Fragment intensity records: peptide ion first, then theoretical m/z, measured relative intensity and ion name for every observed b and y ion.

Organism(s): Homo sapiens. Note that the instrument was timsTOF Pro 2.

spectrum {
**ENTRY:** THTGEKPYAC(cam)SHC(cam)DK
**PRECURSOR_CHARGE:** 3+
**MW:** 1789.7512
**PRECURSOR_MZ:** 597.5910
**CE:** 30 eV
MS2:
* (239.11 47) b2
* (340.16 89) b3
* (646.26 23) y5
* (654.32 100) b6
* (776.83 64) y13++
* (806.29 42) y6
* (822.83 58) b14++
* (877.33 57) y7
* (1137.45 83) y9
}

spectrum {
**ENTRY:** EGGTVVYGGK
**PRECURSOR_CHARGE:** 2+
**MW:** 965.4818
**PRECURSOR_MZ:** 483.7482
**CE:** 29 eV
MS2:
* (204.13 17) y2
* (261.16 6) y3
* (424.22 90) y4
* (523.29 100) y5
* (622.36 31) y6
* (723.40 9) y7
* (780.43 30) y8
* (837.45 6) y9
}

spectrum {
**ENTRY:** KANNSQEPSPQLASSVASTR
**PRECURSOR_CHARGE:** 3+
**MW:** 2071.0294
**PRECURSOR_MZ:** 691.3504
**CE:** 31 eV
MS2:
* (276.17 5) y2
* (314.18 8) b3
* (363.20 16) y3
* (386.68 11) b7++
* (428.23 2) b4
* (434.24 18) y4
* (435.21 37) b8++
* (478.73 11) b9++
* (510.28 8) y10++
* (515.26 5) b5
* (527.25 9) b10++
* (533.30 13) y5
* (558.80 100) y11++
* (591.28 20) b11++
* (602.32 10) y12++
* (620.34 14) y6
* (643.32 8) b6
* (647.82 9) b12++
* (650.85 6) y13++
* (683.34 10) b13++
* (707.37 32) y7
* (726.86 6) b14++
* (772.36 13) b7
* (778.41 12) y8
* (779.40 24) y15++
* (869.41 10) b8
* (891.49 13) y9
* (956.44 22) b9
* (1019.55 7) y10
* (1116.60 13) y11
* (1181.55 13) b11
* (1203.63 6) y12
* (1300.69 2) y13
}

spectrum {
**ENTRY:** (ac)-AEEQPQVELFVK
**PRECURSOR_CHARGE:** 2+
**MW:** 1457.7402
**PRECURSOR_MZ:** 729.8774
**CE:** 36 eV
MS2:
* (243.10 15) b2
* (246.18 9) y2
* (372.14 51) b3
* (393.25 19) y3
* (500.20 25) b4
* (506.33 29) y4
* (635.38 20) y5
* (725.31 2) b6
* (734.44 10) y6
* (824.38 8) b7
* (862.50 2) y7
* (953.42 2) b8
* (959.56 100) y8
* (1087.61 8) y9
* (1216.66 2) y10
}

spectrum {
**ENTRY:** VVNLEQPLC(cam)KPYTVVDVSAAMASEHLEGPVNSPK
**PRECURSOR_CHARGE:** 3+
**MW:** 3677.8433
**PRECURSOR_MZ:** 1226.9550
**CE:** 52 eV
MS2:
* (445.24 37) y4
* (539.29 100) y10++
* (682.84 14) y13++
* (683.37 29) b6
* (698.38 13) y7
* (827.43 49) y8
* (928.48 36) b16++
* (1021.53 72) b18++
* (1053.54 37) b9
* (1077.57 45) y10
* (1181.63 13) b10
* (1249.62 57) y24++
* (1293.64 36) y12
* (1441.75 32) b12
* (1627.30 13) y30++
}